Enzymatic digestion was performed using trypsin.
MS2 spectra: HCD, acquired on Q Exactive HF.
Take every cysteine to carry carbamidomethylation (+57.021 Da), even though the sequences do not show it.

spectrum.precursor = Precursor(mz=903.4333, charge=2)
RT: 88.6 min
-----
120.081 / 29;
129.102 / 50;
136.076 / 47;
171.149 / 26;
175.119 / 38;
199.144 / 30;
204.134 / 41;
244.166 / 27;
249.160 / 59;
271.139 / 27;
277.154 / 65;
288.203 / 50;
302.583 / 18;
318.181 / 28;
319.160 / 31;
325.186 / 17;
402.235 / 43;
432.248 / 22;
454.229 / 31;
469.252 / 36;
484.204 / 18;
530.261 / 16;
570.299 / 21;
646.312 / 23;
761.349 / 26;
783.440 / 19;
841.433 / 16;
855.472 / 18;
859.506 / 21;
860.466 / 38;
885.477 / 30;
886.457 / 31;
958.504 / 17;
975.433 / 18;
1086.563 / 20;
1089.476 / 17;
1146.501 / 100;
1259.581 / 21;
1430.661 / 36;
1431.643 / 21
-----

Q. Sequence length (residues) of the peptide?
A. Length: 16 residues.

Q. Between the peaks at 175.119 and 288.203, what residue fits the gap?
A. Observed difference: 113.084. Matching residue: leucine or isoleucine (L/I). Residue mass: 113.084.

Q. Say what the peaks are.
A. 175.119 y1, 288.203 y2, 646.312 y5, 761.349 y6, 975.433 y8, 1089.476 y9, 1146.501 y10, 1259.581 y11, 1430.661 y13, 277.154 b2, 530.261 b5-NH3, 249.160 a2, 271.139 internal VGN, 136.076 immonium Y

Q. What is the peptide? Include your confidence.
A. LYVGNIGNDVDENDLR - 99%

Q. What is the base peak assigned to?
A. m/z 1146.501 represents y10, namely the last 10 residues (GNDVDENDLR), charge 1+.